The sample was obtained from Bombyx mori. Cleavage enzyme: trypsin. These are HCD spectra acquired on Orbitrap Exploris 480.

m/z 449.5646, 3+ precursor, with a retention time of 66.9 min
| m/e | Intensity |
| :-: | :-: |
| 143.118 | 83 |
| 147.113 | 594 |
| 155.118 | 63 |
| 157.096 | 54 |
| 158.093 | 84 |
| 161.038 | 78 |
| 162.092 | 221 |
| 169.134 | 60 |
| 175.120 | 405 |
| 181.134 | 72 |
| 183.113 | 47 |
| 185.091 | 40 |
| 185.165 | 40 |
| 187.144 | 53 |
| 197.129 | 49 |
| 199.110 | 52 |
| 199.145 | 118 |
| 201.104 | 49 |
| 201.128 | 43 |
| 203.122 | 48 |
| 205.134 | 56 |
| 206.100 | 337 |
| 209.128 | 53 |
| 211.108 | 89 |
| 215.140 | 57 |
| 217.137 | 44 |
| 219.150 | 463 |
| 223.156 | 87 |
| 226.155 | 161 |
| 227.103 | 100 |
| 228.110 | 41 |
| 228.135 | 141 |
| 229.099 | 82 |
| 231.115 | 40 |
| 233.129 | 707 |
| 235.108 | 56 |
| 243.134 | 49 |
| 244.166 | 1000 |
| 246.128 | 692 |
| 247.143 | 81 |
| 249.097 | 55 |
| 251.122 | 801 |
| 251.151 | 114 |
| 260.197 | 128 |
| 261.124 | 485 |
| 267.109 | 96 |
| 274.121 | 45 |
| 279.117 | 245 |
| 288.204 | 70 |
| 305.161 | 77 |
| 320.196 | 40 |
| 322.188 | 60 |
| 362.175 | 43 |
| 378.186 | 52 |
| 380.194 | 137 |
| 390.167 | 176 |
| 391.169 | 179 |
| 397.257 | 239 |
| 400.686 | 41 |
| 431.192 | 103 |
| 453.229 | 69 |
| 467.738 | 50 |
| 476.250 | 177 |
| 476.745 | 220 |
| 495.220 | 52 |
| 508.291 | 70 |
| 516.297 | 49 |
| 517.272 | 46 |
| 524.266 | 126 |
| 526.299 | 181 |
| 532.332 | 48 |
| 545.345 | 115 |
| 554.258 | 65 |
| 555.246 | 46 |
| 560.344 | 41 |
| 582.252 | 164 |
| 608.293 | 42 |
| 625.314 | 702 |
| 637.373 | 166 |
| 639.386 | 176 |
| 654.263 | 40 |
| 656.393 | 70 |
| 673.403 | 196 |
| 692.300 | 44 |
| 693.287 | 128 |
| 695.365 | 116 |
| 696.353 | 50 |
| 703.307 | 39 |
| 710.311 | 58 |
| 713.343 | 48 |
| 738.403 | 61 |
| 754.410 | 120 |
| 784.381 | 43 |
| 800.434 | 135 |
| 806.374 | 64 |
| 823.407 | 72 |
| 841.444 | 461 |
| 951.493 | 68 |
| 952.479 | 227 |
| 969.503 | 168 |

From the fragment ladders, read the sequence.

A neutral mass of 1345.672 Da follows from the precursor at m/z 449.5646 with charge 3+.

y series | from C-terminus | start H2O + H+ (19.018):
y1 147.113: +128.095 = K
y2 260.197: +113.084 = L/I
y3 397.257: +137.060 = H
y4 526.299: +129.042 = E
y5 639.386: +113.087 = L/I
y6 754.410: +115.024 = D
y7 841.444: +87.034 = S
y8 969.503: +128.059 = Q
From the last y ion to the intact peptide (MH+): 377.18 = an open gap

Here is the b series, read from the N-terminus and starting from a proton (1.007):
b2 279.117: +278.110 = possibly D + Y, or F + M (order not shown)
b3 378.186: +99.069 = V

Result: [278.110]VQSDLEHLK, incomplete where a mass is shown. Mass does not tell L from I, so L stands for either.

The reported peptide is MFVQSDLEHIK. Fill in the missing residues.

- MF: calculated 278.109, observed 278.110
The peptide's calculated mass is 1345.670 Da.

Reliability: 0.99
Ions assigned:
  147.113 y1
  251.122 a2
  260.197 y2
  279.117 b2
  320.196 y5(2+)
  378.186 b3
  380.194 int. LEH
  397.257 y3
  476.250 y8-18(2+)
  476.745 y8-17(2+)
  495.220 int. DLEH
  508.291 y4-18
  526.299 y4
  639.386 y5
  754.410 y6
  841.444 y7
  951.493 y8-18
  952.479 y8-17
  969.503 y8